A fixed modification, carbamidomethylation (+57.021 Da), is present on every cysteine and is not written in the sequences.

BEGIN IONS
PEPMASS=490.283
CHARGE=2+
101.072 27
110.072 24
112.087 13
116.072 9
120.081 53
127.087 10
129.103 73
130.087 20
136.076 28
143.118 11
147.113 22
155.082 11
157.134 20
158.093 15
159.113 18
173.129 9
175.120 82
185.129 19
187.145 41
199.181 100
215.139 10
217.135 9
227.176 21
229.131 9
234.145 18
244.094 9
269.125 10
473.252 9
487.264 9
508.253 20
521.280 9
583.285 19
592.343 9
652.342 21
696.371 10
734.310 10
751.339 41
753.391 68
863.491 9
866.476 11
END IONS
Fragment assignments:
175.12 y1
652.34 y5
753.39 y6
866.48 y7
227.18 b2
158.09 y1-NH3
199.18 a2
101.07 Q immonium
112.09 R-NH3 immonium
136.08 Y immonium
Peptide call: LLTSQVYR (prob. 99%)
Molecular formula: C44H74N12O13; Calculated monoisotopic mass: 978.5498 Da; Bond coverage: 4 of 7; Protein's organism: Neurospora crassa; Neutral mass: 978.551 Da; Residues whose order the peaks leave open: S4-Y7

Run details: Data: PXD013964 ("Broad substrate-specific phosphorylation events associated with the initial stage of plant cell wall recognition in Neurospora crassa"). The biological material was derived from Neurospora crassa. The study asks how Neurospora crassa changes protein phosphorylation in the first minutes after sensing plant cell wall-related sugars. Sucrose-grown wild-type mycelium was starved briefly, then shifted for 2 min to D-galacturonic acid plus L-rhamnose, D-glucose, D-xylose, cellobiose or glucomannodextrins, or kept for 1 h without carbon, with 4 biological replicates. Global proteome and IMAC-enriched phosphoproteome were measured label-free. Conditions of this sample: strain: FGSC 2489; genotype: wild type; medium: Vogel's salts, pre-grown on 2% sucrose; treatment: D-xylose; dose: 2 mM; time: 2 minute. Digest: trypsin. Spectra from Q Exactive.